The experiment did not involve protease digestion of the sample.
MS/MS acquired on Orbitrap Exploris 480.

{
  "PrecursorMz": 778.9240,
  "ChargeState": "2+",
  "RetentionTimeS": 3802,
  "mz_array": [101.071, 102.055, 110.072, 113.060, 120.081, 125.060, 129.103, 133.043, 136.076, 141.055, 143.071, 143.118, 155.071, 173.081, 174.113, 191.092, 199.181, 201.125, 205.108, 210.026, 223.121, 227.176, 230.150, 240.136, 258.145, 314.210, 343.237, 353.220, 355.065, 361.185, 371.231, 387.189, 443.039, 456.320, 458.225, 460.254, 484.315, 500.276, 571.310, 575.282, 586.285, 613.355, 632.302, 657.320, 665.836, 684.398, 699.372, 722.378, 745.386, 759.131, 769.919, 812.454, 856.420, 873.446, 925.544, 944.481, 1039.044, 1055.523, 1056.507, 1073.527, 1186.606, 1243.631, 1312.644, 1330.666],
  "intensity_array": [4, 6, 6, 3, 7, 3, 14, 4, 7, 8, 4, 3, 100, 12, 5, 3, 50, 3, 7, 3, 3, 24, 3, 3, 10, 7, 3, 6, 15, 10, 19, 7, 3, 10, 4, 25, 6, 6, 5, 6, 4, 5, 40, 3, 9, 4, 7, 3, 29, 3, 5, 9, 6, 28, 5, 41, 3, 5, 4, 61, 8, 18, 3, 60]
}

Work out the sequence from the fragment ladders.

Given a precursor m/z of 778.9240 and a charge of 2+, the neutral mass equals 1555.833 Da.

Stepping through the y ions from the C-terminus, beginning from water plus a proton (19.018):
y? 361.185: +342.167 = perhaps R + W (order unknown)
y? 460.254: +99.069 = V
y? 575.282: +115.028 = D
y? 632.302: +57.020 = G
y? 745.386: +113.084 = L/I
y? 873.446: +128.060 = Q
y? 944.481: +71.035 = A
y? 1073.527: +129.046 = E
y? 1186.606: +113.079 = L/I
y? 1243.631: +57.025 = G
y? 1330.666: +87.035 = S
Spacing between the final y ion and MH+: 226.17 = a mass that would fit L/I + L/I

b ladder, starting at 1.007 for a proton, read from the N-terminus:
b2 227.176: +226.169 = a mass that would fit L/I + L/I
b3 314.210: +87.034 = S
b4 371.231: +57.021 = G
b5 484.315: +113.084 = L/I
b6 613.355: +129.040 = E
b7 684.398: +71.043 = A
b8 812.454: +128.056 = Q
b9 925.544: +113.090 = L/I

What the steps support is <gap 226.169>SGLEAQLGDV<gap 342.167>; they leave the rest open. I and L are not distinguished.

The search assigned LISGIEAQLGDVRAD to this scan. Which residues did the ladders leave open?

The gap of 226.169 is LI, calculated 226.168.
The gap of 342.167 is RAD, calculated 342.165.
The peptide's calculated mass is 1555.821 Da.

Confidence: 99%
Fragment ions: 361.185 -> y3+, 460.254 -> y4+, 575.282 -> y5+, 632.302 -> y6+, 745.386 -> y7+, 873.446 -> y8+, 944.481 -> y9+, 1073.527 -> y10+, 1186.606 -> y11+, 1243.631 -> y12+, 1330.666 -> y13+, 665.836 -> y13++, 722.378 -> y14++, 227.176 -> b2+, 314.210 -> b3+, 371.231 -> b4+, 484.315 -> b5+, 613.355 -> b6+, 684.398 -> b7+, 812.454 -> b8+, 925.544 -> b9+, 856.420 -> y8-NH3+, 1055.523 -> y10-H2O+, 1056.507 -> y10-NH3+, 1312.644 -> y13-H2O+, 657.320 -> y13-NH3++, 353.220 -> b4-H2O+, 199.181 -> a2+, 343.237 -> a4+, 456.320 -> a5+, 769.919 -> parent-H2O++, 201.125 -> internal IS, 240.136 -> internal ISG-H2O, 258.145 -> internal ISG, 387.189 -> internal SGIE, 101.071 -> imm. Q, 102.055 -> imm. E